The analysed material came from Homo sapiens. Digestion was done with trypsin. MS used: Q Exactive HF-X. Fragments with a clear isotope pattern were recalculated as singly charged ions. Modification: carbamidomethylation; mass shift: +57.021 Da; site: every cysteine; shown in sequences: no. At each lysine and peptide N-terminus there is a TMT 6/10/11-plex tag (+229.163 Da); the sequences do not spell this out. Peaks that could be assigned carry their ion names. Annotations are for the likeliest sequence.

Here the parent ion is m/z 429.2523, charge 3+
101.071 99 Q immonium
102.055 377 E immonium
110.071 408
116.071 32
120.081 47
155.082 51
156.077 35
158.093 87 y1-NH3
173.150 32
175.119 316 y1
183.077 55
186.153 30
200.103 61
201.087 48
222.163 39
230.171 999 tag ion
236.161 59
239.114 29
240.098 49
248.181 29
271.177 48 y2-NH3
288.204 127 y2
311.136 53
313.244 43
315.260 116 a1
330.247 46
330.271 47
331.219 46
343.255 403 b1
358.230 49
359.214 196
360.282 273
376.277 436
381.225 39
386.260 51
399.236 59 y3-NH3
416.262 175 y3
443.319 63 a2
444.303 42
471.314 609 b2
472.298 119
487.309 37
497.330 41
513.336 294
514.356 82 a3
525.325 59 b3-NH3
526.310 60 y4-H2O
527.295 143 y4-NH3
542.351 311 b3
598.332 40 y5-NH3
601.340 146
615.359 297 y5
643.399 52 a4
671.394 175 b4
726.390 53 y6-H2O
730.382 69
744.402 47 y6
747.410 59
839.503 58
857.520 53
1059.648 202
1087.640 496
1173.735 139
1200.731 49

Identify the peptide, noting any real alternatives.
LQAEAQQLR
Confidence: firm